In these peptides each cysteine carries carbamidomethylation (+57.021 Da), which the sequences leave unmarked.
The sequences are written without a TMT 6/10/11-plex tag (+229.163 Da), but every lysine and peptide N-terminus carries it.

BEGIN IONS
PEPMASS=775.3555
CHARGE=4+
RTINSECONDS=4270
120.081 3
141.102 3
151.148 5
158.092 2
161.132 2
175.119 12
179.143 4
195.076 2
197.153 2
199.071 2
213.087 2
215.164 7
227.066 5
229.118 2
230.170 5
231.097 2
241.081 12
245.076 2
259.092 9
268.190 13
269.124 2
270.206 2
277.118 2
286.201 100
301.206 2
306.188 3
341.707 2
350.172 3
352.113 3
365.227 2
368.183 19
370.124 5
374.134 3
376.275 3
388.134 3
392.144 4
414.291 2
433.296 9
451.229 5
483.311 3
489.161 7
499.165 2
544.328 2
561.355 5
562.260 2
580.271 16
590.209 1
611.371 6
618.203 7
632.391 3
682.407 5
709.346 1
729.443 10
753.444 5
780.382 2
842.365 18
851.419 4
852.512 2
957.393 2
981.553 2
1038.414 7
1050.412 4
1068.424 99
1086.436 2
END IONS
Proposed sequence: ALS(+79.97)QAAVEEEEEEEEEEEPAQGK [strong]
Molecular formula: C120[13C]8H203N28[15N]2O56P
Calculated mass: 3097.3906 Da
Mass error: +0.7 ppm
Protein match: RRP12-like protein (RRP12, Q5JTH9)
Residues: 1047-1069
Species: Homo sapiens
Stretches of unproven order: S3-Q4, V7-E18
Labelled peaks: whole tag at 230.170, b_1 at 301.206, y_5 2+ at 365.227, y_1 at 376.275, b_2 at 414.291, y_2 at 433.296, b_3-H3PO4 at 483.311, y_3-NH3 at 544.328, y_3 at 561.355, b_4-H3PO4 at 611.371, y_4 at 632.391, b_5-H3PO4 at 682.407, b_4 at 709.346, y_5 at 729.443, b_6-H3PO4 at 753.444, b_5 at 780.382, b_6 at 851.419, b_7-H3PO4 at 852.512, b_8-H3PO4 at 981.553

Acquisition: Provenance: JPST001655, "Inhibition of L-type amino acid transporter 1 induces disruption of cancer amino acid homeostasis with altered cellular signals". Source species: Homo sapiens. Sample conditions: material: biliary tract cancer cells; strain: KKU-100; time: 15 min; extract: Fe(III)-IMAC phosphopeptide enrichment. Proteolytic enzyme: trypsin. The instrument in this experiment was Q Exactive.